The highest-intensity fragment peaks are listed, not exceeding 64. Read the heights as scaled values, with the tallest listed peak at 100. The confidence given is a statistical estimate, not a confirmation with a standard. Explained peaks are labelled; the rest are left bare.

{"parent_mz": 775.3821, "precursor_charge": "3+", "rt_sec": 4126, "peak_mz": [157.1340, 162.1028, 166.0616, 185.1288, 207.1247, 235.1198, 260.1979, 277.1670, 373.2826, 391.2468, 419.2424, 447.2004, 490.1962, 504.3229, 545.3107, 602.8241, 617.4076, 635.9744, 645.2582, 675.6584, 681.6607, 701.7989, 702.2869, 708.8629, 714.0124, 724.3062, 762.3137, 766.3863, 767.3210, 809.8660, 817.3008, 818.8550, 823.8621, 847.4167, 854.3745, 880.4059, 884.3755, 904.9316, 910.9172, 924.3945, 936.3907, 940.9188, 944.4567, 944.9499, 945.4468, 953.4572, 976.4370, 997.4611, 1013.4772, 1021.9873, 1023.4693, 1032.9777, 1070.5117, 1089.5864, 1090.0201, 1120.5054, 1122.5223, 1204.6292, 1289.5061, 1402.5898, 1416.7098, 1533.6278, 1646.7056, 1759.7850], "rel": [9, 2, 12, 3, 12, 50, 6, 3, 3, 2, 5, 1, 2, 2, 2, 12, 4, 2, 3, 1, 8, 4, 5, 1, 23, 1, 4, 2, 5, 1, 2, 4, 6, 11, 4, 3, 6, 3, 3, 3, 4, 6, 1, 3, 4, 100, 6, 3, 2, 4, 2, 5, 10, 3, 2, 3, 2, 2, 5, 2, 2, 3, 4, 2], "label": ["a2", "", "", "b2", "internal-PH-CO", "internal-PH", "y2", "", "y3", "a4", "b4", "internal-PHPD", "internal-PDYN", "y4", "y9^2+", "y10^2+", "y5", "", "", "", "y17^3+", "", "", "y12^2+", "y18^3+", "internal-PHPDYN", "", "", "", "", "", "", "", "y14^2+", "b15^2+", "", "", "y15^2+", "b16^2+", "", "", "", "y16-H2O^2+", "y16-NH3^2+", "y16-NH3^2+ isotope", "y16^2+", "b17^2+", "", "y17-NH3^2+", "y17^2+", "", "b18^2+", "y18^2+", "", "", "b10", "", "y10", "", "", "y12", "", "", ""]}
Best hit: AIPHPDYNPDDRSNDIMLLK
Confidence: 0.99
Alternative assignments: none close
Modified residues: none; Formula: C101H158N28O33S; Calculated mass: 2323.1267 Da; Precursor error: -1.0 ppm; Share of listed intensity explained: 75%; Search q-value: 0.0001; Source protein: Granzyme C (Gzmc, P08882); Location: 95-114; Observed mass: 2323.124 Da

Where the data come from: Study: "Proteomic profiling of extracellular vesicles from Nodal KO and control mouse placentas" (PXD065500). Biological source: Mus musculus. Experimental condition: material: placental extracellular vesicles; time: embryonic day 10.5; extract: size exclusion chromatography EVs, gel band. Peptides were produced with trypsin as the protease. The experiment used Orbitrap Fusion as its mass spectrometer.